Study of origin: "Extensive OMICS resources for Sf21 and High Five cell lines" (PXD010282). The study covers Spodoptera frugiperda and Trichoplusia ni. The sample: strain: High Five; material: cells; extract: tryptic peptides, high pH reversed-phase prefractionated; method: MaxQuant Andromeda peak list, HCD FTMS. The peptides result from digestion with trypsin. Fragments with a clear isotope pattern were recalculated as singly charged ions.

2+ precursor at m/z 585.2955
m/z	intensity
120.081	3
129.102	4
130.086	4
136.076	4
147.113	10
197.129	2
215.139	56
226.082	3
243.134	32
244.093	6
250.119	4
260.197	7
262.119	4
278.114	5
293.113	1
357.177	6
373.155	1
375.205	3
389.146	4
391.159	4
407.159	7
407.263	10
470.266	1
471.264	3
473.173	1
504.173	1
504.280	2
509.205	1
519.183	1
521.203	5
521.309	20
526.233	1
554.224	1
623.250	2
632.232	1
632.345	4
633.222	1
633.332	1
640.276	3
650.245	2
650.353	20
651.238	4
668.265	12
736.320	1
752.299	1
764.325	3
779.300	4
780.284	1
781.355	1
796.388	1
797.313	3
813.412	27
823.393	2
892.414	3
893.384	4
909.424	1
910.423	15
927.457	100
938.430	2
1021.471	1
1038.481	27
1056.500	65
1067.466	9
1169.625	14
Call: IENYENFLK (99%)
Modified residues: none
Monoisotopic mass: 1168.5764 Da
Error: +0.0 ppm
Cleavages seen: 8 of 8
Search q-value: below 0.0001
Neutral mass: 1168.576 Da
Order taken from the database: none
Peak annotations:
- 120.08: immonium F
- 129.10: y1-H2O
- 130.09: y1-NH3
- 136.08: immonium Y
- 147.11: y1
- 215.14: a2
- 226.08: int EN-H2O
- 243.13: b2
- 244.09: int EN
- 250.12: int NY-CO
- 260.20: y2
- 262.12: int NF
- 278.11: int NY
- 293.11: int YE
- 357.18: b3
- 375.21: int NFL
- 389.15: int ENY-H2O
- 391.16: int ENF
- 407.16: int ENY
- 407.26: y3
- 504.28: y4-NH3
- 521.20: int NYEN
- 521.31: y4
- 554.22: int YENF
- 632.35: y5-H2O
- 650.35: y5
- 796.39: y6-NH3
- 813.41: y6
- 910.42: y7-NH3
- 927.46: y7
- 1038.48: y8-H2O
- 1056.50: y8